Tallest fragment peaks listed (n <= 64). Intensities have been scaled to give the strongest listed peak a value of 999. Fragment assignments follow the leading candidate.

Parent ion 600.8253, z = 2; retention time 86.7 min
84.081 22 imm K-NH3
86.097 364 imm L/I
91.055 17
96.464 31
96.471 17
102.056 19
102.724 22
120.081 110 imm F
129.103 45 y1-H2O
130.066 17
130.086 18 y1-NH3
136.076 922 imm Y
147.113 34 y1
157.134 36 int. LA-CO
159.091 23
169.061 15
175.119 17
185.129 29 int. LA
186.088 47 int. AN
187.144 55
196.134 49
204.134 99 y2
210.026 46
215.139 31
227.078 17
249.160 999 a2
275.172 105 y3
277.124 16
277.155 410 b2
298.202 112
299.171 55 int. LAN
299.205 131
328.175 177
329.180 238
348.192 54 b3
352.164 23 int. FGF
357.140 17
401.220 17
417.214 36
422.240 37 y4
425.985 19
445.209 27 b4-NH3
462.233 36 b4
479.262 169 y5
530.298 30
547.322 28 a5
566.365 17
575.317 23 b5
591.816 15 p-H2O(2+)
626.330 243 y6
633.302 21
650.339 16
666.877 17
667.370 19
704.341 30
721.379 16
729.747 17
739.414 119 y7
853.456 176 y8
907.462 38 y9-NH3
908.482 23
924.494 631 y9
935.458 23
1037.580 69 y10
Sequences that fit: {"YLANLFGFAGK": 0.99}
Modified residues: none; Formula: C59H85N13O14; Calculated mass: 1199.6339 Da; Precursor mass error: +1.8 ppm; Intensity explained: 78%; Protein match: glutathione transferase (WBGene00273958, A0A2A6B6E7); Organism: Pristionchus pacificus; Order not fixed by the main ion series: none

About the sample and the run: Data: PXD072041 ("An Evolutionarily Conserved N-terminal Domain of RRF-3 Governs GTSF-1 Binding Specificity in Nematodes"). Organisms in this study: Caenorhabditis briggsae and Pristionchus pacificus. Sample conditions: material: whole animals (gravid adults); genotype: wild type; treatment: IgG control (rabbit IgG); time: adult; extract: immunoprecipitation. Digestion of the proteins employed trypsin. Instrument and fragmentation method: Q Exactive Plus, HCD.